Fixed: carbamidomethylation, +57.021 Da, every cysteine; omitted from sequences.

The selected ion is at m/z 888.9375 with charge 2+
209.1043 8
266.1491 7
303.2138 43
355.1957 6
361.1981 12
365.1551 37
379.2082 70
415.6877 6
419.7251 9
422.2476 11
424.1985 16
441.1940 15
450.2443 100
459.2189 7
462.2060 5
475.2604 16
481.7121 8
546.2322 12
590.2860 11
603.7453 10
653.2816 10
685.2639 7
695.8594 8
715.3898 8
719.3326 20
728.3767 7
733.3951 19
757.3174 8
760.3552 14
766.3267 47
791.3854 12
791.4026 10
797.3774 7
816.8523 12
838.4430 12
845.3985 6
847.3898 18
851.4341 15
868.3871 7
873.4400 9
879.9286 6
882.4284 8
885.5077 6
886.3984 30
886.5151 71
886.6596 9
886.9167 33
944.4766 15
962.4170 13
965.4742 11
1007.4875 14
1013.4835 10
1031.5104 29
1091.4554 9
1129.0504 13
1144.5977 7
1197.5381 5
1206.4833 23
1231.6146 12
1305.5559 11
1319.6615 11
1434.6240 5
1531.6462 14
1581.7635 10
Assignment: SSVNASSISAINENEVR, probability 0.90
Modifications: none; Monoisotopic mass: 1775.8650 Da; Error: -2.5 ppm; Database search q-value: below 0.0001; Neutral mass: 1775.860 Da
Marked peaks: 1031.5104: y9 | 944.4766: y8 | 760.3552: y6 | 1231.6146: y11 | 873.4400: y7 | 459.2189: b5 | 1144.5977: y10 | 879.9286: precursor-H2O^2+

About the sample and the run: The sample was prepared from Arabidopsis thaliana. Protease: trypsin. Analysis was carried out on maXis.